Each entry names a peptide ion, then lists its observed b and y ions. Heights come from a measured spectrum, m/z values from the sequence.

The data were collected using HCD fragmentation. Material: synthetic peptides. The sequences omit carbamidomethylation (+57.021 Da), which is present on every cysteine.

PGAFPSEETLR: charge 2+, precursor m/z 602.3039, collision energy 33
[155.08] 200 "b_2"
[175.12] 40 "y_1"
[226.12] 580 "b_3"
[373.19] 110 "b_4"
[389.25] 30 "y_3"
[416.21] 90 "y_7²⁺"
[489.75] 30 "y_8²⁺"
[518.29] 40 "y_4"
[647.34] 20 "y_5"
[734.37] 90 "y_6"
[831.42] 1000 "y_7"
[978.49] 140 "y_8"
[1049.53] 100 "y_9"
[1106.55] 200 "y_10"

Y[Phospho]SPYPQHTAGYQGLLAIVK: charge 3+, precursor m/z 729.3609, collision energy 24
[147.11] 10 "y_1"
[246.18] 30 "y_2"
[331.07] 70 "b_2"
[421.28] 10 "y_8²⁺"
[428.12] 40 "b_3"
[430.30] 20 "y_4"
[543.39] 20 "y_5"
[591.19] 90 "b_4"
[673.27] 50 "b_11²⁺"
[685.89] 60 "y_13²⁺"
[713.49] 170 "y_7"
[737.30] 60 "b_12²⁺"
[749.92] 20 "y_14²⁺"
[798.45] 1000 "y_15²⁺"
[841.55] 60 "y_8"
[879.98] 90 "y_16²⁺"
[928.51] 450 "y_17²⁺"
[972.02] 20 "y_18²⁺"
[1061.64] 60 "y_10"
[1125.44] 10 "b_9"
[1233.72] 30 "y_12"
[1345.52] 20 "b_11"

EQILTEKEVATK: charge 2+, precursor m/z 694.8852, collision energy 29
[147.11] 200 "y_1"
[248.16] 270 "y_2"
[258.11] 1000 "b_2"
[319.20] 200 "y_3"
[338.21] 10 "y_6²⁺"
[371.19] 360 "b_3"
[418.27] 160 "y_4"
[453.25] 90 "y_8²⁺"
[484.28] 60 "b_4"
[486.26] 20 "b_8²⁺"
[509.79] 190 "y_9²⁺"
[547.31] 140 "y_5"
[566.33] 310 "y_10²⁺"
[585.32] 30 "b_5"
[630.36] 80 "y_11²⁺"
[675.40] 210 "y_6"
[804.45] 260 "y_7"
[905.49] 810 "y_8"
[971.50] 60 "b_8"
[1018.58] 740 "y_9"
[1070.57] 60 "b_9"
[1131.66] 400 "y_10"
[1141.61] 50 "b_10"
[1242.66] 20 "b_11"

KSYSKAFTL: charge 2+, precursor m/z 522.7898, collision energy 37
[132.10] 382 "y_1"
[216.13] 1000 "b_2"
[233.15] 735 "y_2"
[379.20] 235 "b_3"
[380.22] 59 "y_3"
[406.72] 59 "b_7²⁺"
[466.23] 265 "b_4"
[579.35] 176 "y_5"
[594.32] 176 "b_5"
[665.36] 147 "b_6"
[666.38] 235 "y_6"
[812.43] 118 "b_7"
[829.45] 118 "y_7"
[913.48] 29 "b_8"
[916.48] 235 "y_8"

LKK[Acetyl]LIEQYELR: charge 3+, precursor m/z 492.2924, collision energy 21
[175.12] 60 "y_1"
[242.19] 40 "b_2"
[263.19] 20 "b_4²⁺"
[288.20] 250 "y_2"
[290.66] 150 "y_4²⁺"
[319.73] 110 "b_5²⁺"
[354.69] 120 "y_5²⁺"
[384.25] 260 "b_6²⁺"
[412.29] 40 "b_3"
[417.25] 460 "y_3"
[419.21] 130 "y_6²⁺"
[448.28] 350 "b_7²⁺"
[475.75] 80 "y_7²⁺"
[525.38] 250 "b_4"
[529.82] 80 "b_8²⁺"
[580.31] 1000 "y_4"
[594.34] 50 "b_9²⁺"
[617.35] 110 "y_9²⁺"
[638.46] 290 "b_5"
[681.39] 120 "y_10²⁺"
[708.37] 570 "y_5"
[767.50] 170 "b_6"
[837.41] 270 "y_6"
[895.56] 110 "b_7"
[950.49] 20 "y_7"

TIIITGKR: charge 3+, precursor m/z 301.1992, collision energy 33
[175.12] 570 "y_1"
[215.14] 90 "b_2"
[231.15] 30 "y_4²⁺"
[287.69] 50 "y_5²⁺"
[303.21] 30 "y_2"
[360.24] 170 "y_3"
[461.28] 1000 "y_4"
[574.37] 600 "y_5"
[687.45] 60 "y_6"

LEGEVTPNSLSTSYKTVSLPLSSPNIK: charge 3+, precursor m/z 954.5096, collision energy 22
[243.13] 200 "b_2"
[300.16] 57 "b_3"
[429.20] 143 "b_4"
[528.27] 143 "b_5"
[629.31] 143 "b_6"
[854.43] 29 "b_16²⁺"
[855.49] 257 "y_8"
[903.96] 57 "b_17²⁺"
[911.50] 57 "y_17²⁺"
[968.58] 29 "y_9"
[1004.02] 86 "b_19²⁺"
[1011.56] 29 "y_19²⁺"
[1055.61] 143 "y_10"
[1117.11] 1000 "y_21²⁺"
[1167.63] 829 "y_22²⁺"
[1217.17] 428 "y_23²⁺"
[1281.69] 57 "y_24²⁺"
[1310.20] 514 "y_25²⁺"

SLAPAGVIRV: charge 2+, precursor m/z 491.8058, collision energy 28
[201.12] 380 "b_2"
[272.16] 110 "b_3"
[356.23] 1000 "y_7²⁺"
[387.27] 40 "y_3"
[391.75] 200 "y_8²⁺"
[486.34] 20 "y_4"
[543.36] 150 "y_5"
[614.40] 140 "y_6"
[711.45] 470 "y_7"
[782.49] 140 "y_8"

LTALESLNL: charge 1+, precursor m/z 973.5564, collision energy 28
[215.14] 130 "b_2"
[246.14] 435 "y_2"
[286.18] 681 "b_3"
[359.23] 101 "y_3"
[399.26] 609 "b_4"
[446.26] 174 "y_4"
[528.30] 826 "b_5"
[575.30] 217 "y_5"
[615.33] 1000 "b_6"
[688.39] 159 "y_6"
[728.42] 594 "b_7"
[759.42] 87 "y_7"
[842.46] 449 "b_8"
[860.47] 43 "y_8"

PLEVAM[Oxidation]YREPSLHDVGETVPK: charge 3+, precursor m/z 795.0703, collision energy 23
[147.11] 40 "y_1"
[211.14] 310 "b_2"
[244.17] 1000 "y_2"
[340.19] 280 "b_3"
[439.26] 110 "b_4"
[444.28] 80 "y_4"
[491.25] 140 "y_9²⁺"
[510.29] 50 "b_5"
[547.80] 20 "y_10²⁺"
[553.27] 10 "b_9²⁺"
[601.80] 20 "b_10²⁺"
[630.35] 70 "y_6"
[639.84] 280 "y_12²⁺"
[645.31] 40 "b_11²⁺"
[657.33] 30 "b_6"
[701.86] 50 "b_12²⁺"
[704.36] 30 "y_13²⁺"
[729.41] 100 "y_7"
[770.38] 170 "b_13²⁺"
[782.41] 40 "y_14²⁺"
[827.90] 180 "b_14²⁺"
[844.44] 140 "y_8"
[863.94] 90 "y_15²⁺"
[877.43] 140 "b_15²⁺"
[905.94] 50 "b_16²⁺"
[937.46] 100 "y_16²⁺"
[970.46] 110 "b_17²⁺"
[972.98] 300 "y_17²⁺"
[981.50] 70 "y_9"
[1020.99] 150 "b_18²⁺"
[1022.51] 250 "y_18²⁺"
[1070.52] 400 "b_19²⁺"
[1087.03] 480 "y_19²⁺"
[1105.53] 130 "b_9"
[1143.58] 120 "y_20²⁺"
[1402.70] 60 "b_12"
[1407.71] 20 "y_13"